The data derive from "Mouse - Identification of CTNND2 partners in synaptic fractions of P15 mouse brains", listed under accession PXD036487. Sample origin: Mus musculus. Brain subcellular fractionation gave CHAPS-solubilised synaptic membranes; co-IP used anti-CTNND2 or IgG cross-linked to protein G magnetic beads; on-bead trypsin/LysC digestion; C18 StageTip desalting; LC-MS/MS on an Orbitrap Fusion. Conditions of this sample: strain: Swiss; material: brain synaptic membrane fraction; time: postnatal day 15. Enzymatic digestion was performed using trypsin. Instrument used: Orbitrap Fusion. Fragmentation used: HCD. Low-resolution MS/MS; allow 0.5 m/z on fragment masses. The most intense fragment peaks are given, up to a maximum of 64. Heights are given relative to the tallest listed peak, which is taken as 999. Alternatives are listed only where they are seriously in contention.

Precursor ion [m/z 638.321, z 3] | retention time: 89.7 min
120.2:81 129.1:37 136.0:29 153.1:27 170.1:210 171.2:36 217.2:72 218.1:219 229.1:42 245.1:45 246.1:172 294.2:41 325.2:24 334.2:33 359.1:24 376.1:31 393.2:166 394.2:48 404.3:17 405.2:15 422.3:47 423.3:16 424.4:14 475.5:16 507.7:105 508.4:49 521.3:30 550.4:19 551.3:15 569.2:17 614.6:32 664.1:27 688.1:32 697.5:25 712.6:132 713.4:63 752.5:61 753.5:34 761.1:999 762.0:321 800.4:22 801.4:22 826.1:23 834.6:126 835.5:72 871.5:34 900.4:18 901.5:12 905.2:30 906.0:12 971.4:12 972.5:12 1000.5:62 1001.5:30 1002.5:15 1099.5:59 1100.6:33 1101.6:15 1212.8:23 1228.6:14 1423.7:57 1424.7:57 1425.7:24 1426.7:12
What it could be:
* NMFPPNLVEACFKQFK	0.99
Modifications: none
Monoisotopic mass: 1911.9375 Da
Explained intensity: 65%
Labelled peaks: 120.2 -> imm F; 129.1 -> y1-18; 218.1 -> a2; 229.1 -> b2-17; 246.1 -> b2; 294.2 -> y2; 376.1 -> b3-17; 393.2 -> b3; 394.2 -> b3 iso1; 422.3 -> y3; 423.3 -> y3 iso1; 507.7 -> y13^3+; 550.4 -> y4; 664.1 -> y11^2+; 697.5 -> y5; 712.6 -> y12^2+; 761.1 -> y13^2+; 800.4 -> y6; 801.4 -> b14-18^2+; 834.6 -> y14^2+; 871.5 -> y7; 1000.5 -> y8; 1001.5 -> y8 iso1; 1099.5 -> y9; 1100.6 -> y9 iso1; 1212.8 -> y10; 1423.7 -> y12; 1424.7 -> y12 iso1